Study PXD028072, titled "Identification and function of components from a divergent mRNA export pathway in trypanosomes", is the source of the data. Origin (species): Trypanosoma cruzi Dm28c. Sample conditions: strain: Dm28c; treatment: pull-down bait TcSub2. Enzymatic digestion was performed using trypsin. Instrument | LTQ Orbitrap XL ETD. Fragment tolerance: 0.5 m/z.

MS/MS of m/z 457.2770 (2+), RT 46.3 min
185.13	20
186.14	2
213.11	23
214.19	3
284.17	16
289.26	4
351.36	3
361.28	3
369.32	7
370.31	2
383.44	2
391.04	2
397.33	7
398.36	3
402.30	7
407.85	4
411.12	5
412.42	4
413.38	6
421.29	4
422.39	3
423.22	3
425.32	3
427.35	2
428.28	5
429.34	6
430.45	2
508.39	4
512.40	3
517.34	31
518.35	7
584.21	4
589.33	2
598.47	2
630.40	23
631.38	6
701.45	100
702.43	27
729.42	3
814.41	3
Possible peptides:
1. VLAIDLNR (very strong)
Modified residues: none
Formula: C40H72N12O12
Precursor error: +0.2 ppm
Explained intensity: 78%
Bonds covered: 6 of 7
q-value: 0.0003
Stretches of unproven order: N7-R8
Peak assignments:
m/z 701.45: y_6
m/z 517.34: y_4
m/z 702.43: y_6 isotope
m/z 630.40: y_5
m/z 213.11: b_2
m/z 185.13: a_2
m/z 284.17: b_3
m/z 369.32: a_4
m/z 397.33: b_4
m/z 402.30: y_3
m/z 518.35: y_4 isotope
m/z 631.38: y_5 isotope
m/z 289.26: y_2
m/z 407.85: y_7 2+
m/z 512.40: b_5